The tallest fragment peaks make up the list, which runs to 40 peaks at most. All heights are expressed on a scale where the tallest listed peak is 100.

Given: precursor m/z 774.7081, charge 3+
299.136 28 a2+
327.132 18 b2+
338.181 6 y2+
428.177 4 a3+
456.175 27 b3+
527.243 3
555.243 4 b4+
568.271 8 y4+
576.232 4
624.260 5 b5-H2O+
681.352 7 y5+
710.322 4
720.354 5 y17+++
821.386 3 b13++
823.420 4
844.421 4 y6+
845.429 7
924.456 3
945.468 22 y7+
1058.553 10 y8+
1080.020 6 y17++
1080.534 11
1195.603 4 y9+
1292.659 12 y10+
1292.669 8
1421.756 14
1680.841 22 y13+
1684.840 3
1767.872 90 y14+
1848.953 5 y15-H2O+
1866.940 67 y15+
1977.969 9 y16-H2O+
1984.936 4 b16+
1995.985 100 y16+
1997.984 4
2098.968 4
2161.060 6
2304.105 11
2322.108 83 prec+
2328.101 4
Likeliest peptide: YYEVSMEKPHLTYLTEYR
Probability correct: 0.99
Also possible: none close
Mods: none; Monoisotopic mass: 2321.1038 Da; Error: -0.6 ppm; Intensity explained: 86%; Bond coverage: 13 of 17; Source protein: Coronin-2A (Coro2a, Q8C0P5); Residues: 297-314; Precursor neutral mass: 2321.102 Da

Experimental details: This sample is of Mus musculus origin. Conditions of this sample: material: sperm from caudal epididymis; time: 8 weeks old; multiplexed genotypes: Tmem232 knockout and wild type. Digest: trypsin. Instrument for these spectra: timsTOF Pro. Peaks come from MaxQuant's processed lists, in which most multiply charged fragments are given as 1+.